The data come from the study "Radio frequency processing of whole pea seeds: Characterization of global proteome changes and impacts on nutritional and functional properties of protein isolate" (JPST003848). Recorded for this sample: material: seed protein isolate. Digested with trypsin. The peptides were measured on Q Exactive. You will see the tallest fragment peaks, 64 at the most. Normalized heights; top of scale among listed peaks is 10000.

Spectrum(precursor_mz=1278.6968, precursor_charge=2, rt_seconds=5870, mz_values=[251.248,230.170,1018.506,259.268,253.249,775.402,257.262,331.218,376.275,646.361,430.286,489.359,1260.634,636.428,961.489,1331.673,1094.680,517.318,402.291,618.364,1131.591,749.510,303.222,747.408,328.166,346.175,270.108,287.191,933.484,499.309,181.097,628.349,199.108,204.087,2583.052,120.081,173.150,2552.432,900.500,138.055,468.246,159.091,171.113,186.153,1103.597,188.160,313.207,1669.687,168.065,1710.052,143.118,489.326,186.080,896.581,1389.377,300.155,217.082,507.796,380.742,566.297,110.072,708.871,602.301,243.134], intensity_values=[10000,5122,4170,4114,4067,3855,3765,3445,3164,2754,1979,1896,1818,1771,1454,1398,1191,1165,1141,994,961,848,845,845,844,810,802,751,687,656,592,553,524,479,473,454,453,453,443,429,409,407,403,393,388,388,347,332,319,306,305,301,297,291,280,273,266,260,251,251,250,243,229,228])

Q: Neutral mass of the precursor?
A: A neutral mass of 2555.379 Da follows from (m/z − 1.00728) × 2.

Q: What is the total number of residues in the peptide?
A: Number of residues: 18.

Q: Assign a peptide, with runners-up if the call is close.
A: [TMT6plex]-TVSEEWGIEAMPTFLFLK[TMT6plex], very strong

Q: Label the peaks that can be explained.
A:
376.275	y(1)
489.359	y(2)
636.428	y(3)
749.510	y(4)
896.581	y(5)
1094.680	y(7)
331.218	b(1)
430.286	b(2)
517.318	b(3)
646.361	b(4)
775.402	b(5)
961.489	b(6)
1018.506	b(7)
1131.591	b(8)
1260.634	b(9)
1331.673	b(10)
499.309	b(3)-H2O
628.349	b(4)-H2O
303.222	a(1)
402.291	a(2)
489.326	a(3)
618.364	a(4)
747.408	a(5)
933.484	a(6)
1103.597	a(8)
143.118	int(GI-CO)
171.113	int(GI)
181.097	int(PT-H2O)
199.108	int(PT)
217.082	int(SE)
243.134	int(IE)
300.155	int(GIE)
328.166	int(PTF-H2O)
346.175	int(PTF)
120.081	imm. F
159.091	imm. W
230.170	whole tag

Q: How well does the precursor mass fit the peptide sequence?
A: Computed m/z 1278.6948, giving +1.5 ppm error.

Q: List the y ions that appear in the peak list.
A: y1, y2, y3, y4, y5 and y7.